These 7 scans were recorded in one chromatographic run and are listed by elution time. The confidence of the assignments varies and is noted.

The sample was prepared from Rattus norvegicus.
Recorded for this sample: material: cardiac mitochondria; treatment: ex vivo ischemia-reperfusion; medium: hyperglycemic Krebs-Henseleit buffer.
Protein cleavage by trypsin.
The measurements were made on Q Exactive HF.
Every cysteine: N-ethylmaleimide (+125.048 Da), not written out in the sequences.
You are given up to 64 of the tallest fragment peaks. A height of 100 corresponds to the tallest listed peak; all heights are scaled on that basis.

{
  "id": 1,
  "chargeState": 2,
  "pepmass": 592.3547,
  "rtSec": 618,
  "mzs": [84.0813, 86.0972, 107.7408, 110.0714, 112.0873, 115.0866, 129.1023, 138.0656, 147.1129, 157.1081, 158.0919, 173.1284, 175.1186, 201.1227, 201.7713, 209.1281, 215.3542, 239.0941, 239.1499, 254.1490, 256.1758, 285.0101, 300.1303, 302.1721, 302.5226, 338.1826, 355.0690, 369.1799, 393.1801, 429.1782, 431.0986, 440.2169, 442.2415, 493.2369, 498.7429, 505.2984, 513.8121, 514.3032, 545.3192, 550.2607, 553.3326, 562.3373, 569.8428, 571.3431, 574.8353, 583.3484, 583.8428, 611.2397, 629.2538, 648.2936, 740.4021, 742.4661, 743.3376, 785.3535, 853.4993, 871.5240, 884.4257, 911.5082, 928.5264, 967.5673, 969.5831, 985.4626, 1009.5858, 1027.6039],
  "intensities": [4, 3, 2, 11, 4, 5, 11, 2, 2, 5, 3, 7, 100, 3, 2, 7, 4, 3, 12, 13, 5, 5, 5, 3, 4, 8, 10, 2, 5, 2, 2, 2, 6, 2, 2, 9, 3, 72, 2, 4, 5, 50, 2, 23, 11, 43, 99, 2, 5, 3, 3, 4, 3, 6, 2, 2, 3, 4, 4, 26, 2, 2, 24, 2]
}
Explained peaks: 175.1186 -> y1 +R, 742.4661 -> y7, 928.5264 -> y9 +GE, 256.1758 -> b2 +VR, 442.2415 -> b4 +GE, 740.4021 -> b8, 1009.5858 -> b10 +LR, 505.2984 -> b10++, 157.1081 -> y1-H2O, 158.0919 -> y1-NH3, 911.5082 -> y9-NH3, 239.1499 -> b2-NH3, 583.3484 -> precursor-H2O++, 583.8428 -> precursor-NH3++, 86.0972 -> imm(L/I), 112.0873 -> imm(R-NH3)
Assignment: VRGEAGVALRR (near certain)

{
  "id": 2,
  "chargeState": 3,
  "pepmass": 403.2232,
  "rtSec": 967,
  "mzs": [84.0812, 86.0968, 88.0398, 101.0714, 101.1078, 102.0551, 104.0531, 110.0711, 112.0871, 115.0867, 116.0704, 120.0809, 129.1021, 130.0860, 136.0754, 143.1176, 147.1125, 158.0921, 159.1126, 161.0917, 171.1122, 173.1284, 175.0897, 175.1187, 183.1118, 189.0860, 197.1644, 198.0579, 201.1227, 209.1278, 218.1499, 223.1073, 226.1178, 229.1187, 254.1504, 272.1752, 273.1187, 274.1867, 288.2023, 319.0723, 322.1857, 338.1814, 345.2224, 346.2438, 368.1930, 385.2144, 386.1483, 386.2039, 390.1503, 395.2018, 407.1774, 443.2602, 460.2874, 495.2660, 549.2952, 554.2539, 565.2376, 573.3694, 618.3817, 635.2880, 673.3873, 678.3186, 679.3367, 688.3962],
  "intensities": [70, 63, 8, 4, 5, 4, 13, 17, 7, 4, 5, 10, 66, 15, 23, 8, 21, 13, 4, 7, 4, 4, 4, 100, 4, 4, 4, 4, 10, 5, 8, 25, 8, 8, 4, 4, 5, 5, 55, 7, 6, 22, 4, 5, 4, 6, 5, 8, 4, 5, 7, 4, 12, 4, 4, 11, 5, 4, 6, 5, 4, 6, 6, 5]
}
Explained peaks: 147.1125 -> y1 +K, 218.1499 -> y2 +A, 346.2438 -> y3 +K, 460.2874 -> y4 +N, 573.3694 -> y5 +L, 688.3962 -> y6 +D, 407.1774 -> b3 +KMM[Oxidation], 635.2880 -> b5 +LD, 129.1021 -> y1-H2O, 130.0860 -> y1-NH3, 201.1227 -> y2-NH3, 443.2602 -> y4-NH3, 390.1503 -> b3-NH3, 101.1078 -> a1, 84.0812 -> imm(K-NH3), 86.0968 -> imm(L/I), 88.0398 -> imm(D), 104.0531 -> imm(M)
Assignment: KMM[Oxidation]LDLNKAK (likely); or KM[Oxidation]MLDLNKAK (long shot)

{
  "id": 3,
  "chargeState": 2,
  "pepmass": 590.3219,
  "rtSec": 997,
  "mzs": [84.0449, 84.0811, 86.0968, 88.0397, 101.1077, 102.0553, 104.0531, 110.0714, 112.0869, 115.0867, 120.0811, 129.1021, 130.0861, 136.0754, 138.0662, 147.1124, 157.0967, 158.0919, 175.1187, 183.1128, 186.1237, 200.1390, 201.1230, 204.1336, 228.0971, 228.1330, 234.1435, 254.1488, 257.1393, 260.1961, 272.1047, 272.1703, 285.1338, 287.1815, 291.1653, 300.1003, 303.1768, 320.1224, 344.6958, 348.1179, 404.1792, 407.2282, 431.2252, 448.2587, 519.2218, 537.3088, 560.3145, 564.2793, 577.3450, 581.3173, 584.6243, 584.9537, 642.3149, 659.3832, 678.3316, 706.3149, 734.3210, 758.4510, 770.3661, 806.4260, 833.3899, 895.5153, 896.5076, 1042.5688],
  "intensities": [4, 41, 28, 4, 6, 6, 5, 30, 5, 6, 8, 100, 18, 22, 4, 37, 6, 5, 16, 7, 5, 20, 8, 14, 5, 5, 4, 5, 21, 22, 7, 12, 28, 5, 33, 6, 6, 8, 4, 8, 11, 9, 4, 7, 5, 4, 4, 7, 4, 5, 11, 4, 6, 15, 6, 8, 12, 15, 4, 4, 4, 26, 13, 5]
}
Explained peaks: 175.1187 -> y1 +R, 560.3145 -> y5, 659.3832 -> y6 +V, 758.4510 -> y7 +V, 895.5153 -> y8 +H, 448.2587 -> y8++, 1042.5688 -> y9 +F, 285.1338 -> b2 +HF, 158.0919 -> y1-NH3, 404.1792 -> b3-H2O, 257.1393 -> a2, 581.3173 -> precursor-H2O++, 110.0714 -> imm(H), 112.0869 -> imm(R-NH3), 120.0811 -> imm(F)
Assignment: HFHVVTAVNR (near certain)

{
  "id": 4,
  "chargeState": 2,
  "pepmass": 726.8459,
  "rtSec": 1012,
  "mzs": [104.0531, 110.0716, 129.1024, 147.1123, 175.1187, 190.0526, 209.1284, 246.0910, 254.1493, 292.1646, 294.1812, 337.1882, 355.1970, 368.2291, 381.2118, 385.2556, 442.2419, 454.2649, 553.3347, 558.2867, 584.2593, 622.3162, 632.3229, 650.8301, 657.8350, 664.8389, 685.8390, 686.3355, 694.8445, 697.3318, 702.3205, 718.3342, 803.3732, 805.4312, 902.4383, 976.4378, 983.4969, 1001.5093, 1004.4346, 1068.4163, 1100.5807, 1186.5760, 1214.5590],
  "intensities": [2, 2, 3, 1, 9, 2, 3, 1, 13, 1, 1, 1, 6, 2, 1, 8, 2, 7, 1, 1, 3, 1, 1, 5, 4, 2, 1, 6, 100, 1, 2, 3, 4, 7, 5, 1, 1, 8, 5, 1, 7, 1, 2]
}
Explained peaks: 175.1187 -> y1 +R, 385.2556 -> y3 +PL, 805.4312 -> y7, 632.3229 -> y11++, 190.0526 -> b1 +[Acetyl]-M[Oxidation], 368.2291 -> y3-NH3, 558.2867 -> y10-NH3++, 584.2593 -> b5-CH4SO, 1004.4346 -> b9-CH4SO, 694.8445 -> precursor-CH4SO++, 718.3342 -> precursor-NH3++, 104.0531 -> imm(M), 110.0716 -> imm(H)
Assignment: [Acetyl]-M[Oxidation]MNGRPGHEPLR (very likely)

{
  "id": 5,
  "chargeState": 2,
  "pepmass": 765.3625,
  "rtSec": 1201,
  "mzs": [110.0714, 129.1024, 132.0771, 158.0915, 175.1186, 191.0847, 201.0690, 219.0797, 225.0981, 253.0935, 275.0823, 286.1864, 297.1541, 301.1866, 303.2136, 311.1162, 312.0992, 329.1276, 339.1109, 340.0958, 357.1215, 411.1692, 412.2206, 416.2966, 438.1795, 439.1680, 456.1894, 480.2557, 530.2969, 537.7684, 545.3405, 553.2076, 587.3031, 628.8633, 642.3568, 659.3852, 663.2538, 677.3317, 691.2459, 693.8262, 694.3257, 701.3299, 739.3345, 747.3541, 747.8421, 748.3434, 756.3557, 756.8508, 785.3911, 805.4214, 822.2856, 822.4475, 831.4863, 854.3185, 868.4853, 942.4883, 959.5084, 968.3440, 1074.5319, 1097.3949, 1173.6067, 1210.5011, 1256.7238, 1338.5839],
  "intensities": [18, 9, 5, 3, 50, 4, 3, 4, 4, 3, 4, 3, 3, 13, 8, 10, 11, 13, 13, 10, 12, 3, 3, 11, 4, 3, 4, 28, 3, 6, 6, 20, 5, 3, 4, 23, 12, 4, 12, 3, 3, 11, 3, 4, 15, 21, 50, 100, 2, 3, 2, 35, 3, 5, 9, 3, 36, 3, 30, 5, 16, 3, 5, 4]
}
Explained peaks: 175.1186 -> y1 +R, 303.2136 -> y2 +K, 416.2966 -> y3 +I, 545.3405 -> y4 +E, 659.3852 -> y5 +N, 822.4475 -> y6 +Y, 959.5084 -> y7 +H, 480.2557 -> y7++, 1074.5319 -> y8 +D, 537.7684 -> y8++, 1173.6067 -> y9 +V, 587.3031 -> y9++, 701.3299 -> y10++ +C, 357.1215 -> b2 +QC, 456.1894 -> b3 +V, 158.0915 -> y1-NH3, 286.1864 -> y2-NH3, 642.3568 -> y5-NH3, 805.4214 -> y6-NH3, 942.4883 -> y7-NH3, 339.1109 -> b2-H2O, 340.0958 -> b2-NH3, 438.1795 -> b3-H2O, 439.1680 -> b3-NH3, 553.2076 -> b4-H2O, 691.2459 -> b5-NH3, 854.3185 -> b6-NH3, 968.3440 -> b7-NH3, 1097.3949 -> b8-NH3, 1338.5839 -> b10-NH3, 329.1276 -> a2, 756.3557 -> precursor-H2O++, 756.8508 -> precursor-NH3++, 225.0981 -> int DH-CO, 253.0935 -> int DH, 110.0714 -> imm(H)
Assignment: QCVDHYNEIKR (near certain)

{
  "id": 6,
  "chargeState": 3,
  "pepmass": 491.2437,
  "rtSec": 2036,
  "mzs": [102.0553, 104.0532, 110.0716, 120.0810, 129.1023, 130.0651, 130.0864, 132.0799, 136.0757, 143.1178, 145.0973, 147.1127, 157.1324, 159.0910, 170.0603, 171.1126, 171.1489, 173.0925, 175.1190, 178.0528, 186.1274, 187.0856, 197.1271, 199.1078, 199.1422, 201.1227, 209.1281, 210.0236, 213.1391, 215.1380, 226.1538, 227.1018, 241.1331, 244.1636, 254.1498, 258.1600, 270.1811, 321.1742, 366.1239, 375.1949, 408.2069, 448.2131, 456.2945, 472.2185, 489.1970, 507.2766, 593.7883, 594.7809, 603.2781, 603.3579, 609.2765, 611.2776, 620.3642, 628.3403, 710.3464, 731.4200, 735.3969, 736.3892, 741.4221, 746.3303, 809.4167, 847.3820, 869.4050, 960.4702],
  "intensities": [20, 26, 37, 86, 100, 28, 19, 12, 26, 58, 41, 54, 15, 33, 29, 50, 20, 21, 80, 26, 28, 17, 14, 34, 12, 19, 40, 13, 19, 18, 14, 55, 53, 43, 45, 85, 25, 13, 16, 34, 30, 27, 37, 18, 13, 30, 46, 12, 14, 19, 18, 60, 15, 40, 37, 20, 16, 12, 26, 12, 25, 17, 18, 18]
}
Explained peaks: 147.1127 -> y1 +K, 244.1636 -> y2 +P, 472.2185 -> y3 +C, 609.2765 -> y4 +H, 746.3303 -> y5 +H, 847.3820 -> y6 +T, 960.4702 -> y7 +I, 593.7883 -> y9++ +PE, 129.1023 -> y1-H2O, 130.0864 -> y1-NH3, 226.1538 -> y2-H2O, 258.1600 -> a2, 102.0553 -> imm(E), 110.0716 -> imm(H), 159.0910 -> imm(W)
Assignment: WVPEITHHCPK (near certain)
Looks chimeric with: GIVVYTGDR (2+), giving 171.1126 -> b2, 175.1190 -> y1, 270.1811 -> b3, 448.2131 -> y4, 611.2776 -> y5, 710.3464 -> y6

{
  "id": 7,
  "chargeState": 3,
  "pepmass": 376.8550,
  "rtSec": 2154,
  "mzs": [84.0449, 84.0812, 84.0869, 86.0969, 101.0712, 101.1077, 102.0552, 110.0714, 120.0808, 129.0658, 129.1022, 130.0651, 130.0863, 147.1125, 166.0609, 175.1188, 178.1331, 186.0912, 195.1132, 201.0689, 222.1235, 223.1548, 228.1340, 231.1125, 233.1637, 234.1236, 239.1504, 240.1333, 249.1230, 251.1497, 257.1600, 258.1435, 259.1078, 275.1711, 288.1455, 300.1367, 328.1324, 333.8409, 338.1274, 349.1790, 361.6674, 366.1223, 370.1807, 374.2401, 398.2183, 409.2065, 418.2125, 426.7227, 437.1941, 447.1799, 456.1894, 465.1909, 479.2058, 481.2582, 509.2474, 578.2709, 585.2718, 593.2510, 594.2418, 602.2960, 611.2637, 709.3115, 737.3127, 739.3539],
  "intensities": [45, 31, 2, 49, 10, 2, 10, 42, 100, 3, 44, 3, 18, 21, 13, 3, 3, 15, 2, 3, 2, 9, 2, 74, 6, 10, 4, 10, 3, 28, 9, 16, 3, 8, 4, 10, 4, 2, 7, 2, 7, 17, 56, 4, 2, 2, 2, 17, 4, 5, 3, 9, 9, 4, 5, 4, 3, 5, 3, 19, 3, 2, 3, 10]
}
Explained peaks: 147.1125 -> y1 +K, 275.1711 -> y2 +Q, 374.2401 -> y3 +V, 602.2960 -> y4 +C, 739.3539 -> y5 +H, 370.1807 -> y5++, 426.7227 -> y6++ +L, 333.8409 -> y7+++ +F, 129.1022 -> y1-H2O, 130.0863 -> y1-NH3, 257.1600 -> y2-H2O, 258.1435 -> y2-NH3, 585.2718 -> y4-NH3, 361.6674 -> y5-NH3++, 418.2125 -> y6-NH3++, 259.1078 -> b2-H2O, 509.2474 -> b4-H2O, 737.3127 -> b5-H2O, 102.0552 -> a1, 249.1230 -> a2, 223.1548 -> int LH-CO, 228.1340 -> int VQ, 251.1497 -> int LH, 300.1367 -> int CV-CO, 328.1324 -> int CV, 338.1274 -> int HC-CO, 366.1223 -> int HC, 398.2183 -> int FLH, 456.1894 -> int CVQ, 465.1909 -> int HCV, 479.2058 -> int LHC, 578.2709 -> int LHCV, 593.2510 -> int HCVQ, 84.0449 -> imm(E-H2O), 84.0812 -> imm(K-NH3), 86.0969 -> imm(L/I), 101.0712 -> imm(Q), 101.1077 -> imm(K), 110.0714 -> imm(H), 120.0808 -> imm(F)
Assignment: EFLHCVQK (near certain)